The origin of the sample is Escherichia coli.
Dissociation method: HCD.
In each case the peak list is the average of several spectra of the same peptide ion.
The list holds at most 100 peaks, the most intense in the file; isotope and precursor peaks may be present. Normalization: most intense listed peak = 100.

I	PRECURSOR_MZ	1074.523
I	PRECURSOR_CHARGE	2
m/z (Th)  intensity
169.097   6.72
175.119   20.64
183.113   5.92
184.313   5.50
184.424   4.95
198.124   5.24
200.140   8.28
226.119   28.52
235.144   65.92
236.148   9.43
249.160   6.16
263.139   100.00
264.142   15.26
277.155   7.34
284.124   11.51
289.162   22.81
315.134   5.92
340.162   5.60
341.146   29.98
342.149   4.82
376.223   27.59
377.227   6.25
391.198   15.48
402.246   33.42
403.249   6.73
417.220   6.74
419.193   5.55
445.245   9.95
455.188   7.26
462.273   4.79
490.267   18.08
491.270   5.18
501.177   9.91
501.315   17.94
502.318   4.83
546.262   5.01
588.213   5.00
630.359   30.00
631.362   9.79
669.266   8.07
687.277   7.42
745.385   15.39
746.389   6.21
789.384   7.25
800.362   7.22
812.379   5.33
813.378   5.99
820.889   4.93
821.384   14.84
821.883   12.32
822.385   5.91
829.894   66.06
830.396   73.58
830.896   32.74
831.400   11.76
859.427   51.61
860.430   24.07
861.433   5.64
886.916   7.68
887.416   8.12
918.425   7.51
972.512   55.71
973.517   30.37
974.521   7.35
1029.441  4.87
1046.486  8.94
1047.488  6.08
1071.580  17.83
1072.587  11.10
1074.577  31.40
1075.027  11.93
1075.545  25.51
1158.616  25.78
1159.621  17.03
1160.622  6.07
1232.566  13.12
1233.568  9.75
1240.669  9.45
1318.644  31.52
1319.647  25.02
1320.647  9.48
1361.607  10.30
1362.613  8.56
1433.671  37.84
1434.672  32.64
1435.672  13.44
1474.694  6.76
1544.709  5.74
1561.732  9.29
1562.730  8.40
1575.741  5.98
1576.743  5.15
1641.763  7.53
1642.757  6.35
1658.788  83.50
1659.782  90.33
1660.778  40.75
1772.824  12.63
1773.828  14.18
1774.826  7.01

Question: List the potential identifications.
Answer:
#1 VYLNPQDC[Carbamidomethyl]SVINDEVLNR, high, 99%

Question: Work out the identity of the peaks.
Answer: 175.119 y1, 289.162 y2, 402.246 y3, 501.315 y4, 630.359 y5, 745.385 y6, 859.427 y7, 972.512 y8, 1071.580 y9, 1158.616 y10, 1318.644 y11, 1433.671 y12, 1561.732 y13, 1658.788 y14, 829.894 y14++, 1772.824 y15, 886.916 y15++, 263.139 b2, 376.223 b3, 490.267 b4, 1544.709 y13-NH3, 1641.763 y14-NH3, 820.889 y14-H2O++, 821.384 y14-NH3++, 813.378 b7-NH3, 235.144 a2, 462.273 a4, 198.124 internal PQ-CO, 226.119 internal PQ, 249.160 internal YL-CO, 277.155 internal YL, 340.162 internal NPQ, 341.146 internal PQD, 391.198 internal YLN, 455.188 internal NPQD, 501.177 internal PQDC[Carbamidomethyl], 588.213 internal PQDC[Carbamidomethyl]S, 687.277 internal PQDC[Carbamidomethyl]SV, 236.148 a2 iso1, 264.142 b2 iso1, 342.149 internal PQD iso1, 377.227 b3 iso1, 403.249 y3 iso1, 491.270 b4 iso1, 502.318 y4 iso1, 631.362 y5 iso1, 746.389 y6 iso1, 821.883 y14-NH3++ iso1, 822.385 y14-NH3++ iso2, 830.396 y14++ iso1, 830.896 y14++ iso2, 831.400 y14++ iso3, 860.430 y7 iso1, 861.433 y7 iso2, 887.416 y15++ iso1, 973.517 y8 iso1, 974.521 y8 iso2, 1072.587 y9 iso1, 1159.621 y10 iso1, 1160.622 y10 iso2, 1319.647 y11 iso1, 1320.647 y11 iso2, 1434.672 y12 iso1, 1435.672 y12 iso2, 1562.730 y13 iso1, 1642.757 y14-NH3 iso1, 1659.782 y14 iso1, 1660.778 y14 iso2, 1773.828 y15 iso1, 1774.826 y15 iso2

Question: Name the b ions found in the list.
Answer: b2, b3 and b4.

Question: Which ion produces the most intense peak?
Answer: The peak at m/z 263.139 is the ion b2, which here means the first 2 residues (VY), charge 1+.

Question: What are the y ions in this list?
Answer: y1, y2, y3, y4, y5, y6, y7, y8, y9, y10, y11, y12, y13, y14 and y15.

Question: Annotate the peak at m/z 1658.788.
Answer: m/z 1658.788 is assigned as y14, that is, the last 14 residues (PQDCSVINDEVLNR), charge 1+.